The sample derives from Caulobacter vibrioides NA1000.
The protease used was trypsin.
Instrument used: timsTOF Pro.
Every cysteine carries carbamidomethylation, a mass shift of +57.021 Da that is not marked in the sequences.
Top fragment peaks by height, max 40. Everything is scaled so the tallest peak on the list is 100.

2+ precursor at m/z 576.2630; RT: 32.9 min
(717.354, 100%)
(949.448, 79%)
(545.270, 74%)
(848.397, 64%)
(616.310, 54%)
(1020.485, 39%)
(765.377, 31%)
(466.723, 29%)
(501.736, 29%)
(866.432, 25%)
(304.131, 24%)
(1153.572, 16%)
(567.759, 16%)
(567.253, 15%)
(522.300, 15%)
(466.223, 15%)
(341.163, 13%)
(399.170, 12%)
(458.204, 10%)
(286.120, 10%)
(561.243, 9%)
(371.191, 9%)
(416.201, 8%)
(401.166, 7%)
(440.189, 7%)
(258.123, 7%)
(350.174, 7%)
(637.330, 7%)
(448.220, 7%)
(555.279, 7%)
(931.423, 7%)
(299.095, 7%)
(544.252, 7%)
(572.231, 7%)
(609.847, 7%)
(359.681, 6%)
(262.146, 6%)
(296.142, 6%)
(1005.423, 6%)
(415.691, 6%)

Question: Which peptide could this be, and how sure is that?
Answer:
#1 MATMTAPWDK (prob. 99%)

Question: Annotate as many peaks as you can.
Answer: 448.220 (y3), 545.270 (y4), 616.310 (y5), 717.354 (y6), 848.397 (y7), 949.448 (y8), 1020.485 (y9), 304.131 (b3), 1005.423 (b9), 350.174 (y6-H2O²⁺), 415.691 (y7-H2O²⁺), 931.423 (y8-H2O), 466.223 (y8-H2O²⁺), 501.736 (y9-H2O²⁺), 286.120 (b3-H2O), 567.253 (precursor-H2O²⁺), 567.759 (precursor-NH3²⁺), 399.170 (PWD internal)

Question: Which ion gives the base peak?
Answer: At m/z 717.354 the ion is y6, which denotes the last 6 residues (TAPWDK), charge 1+.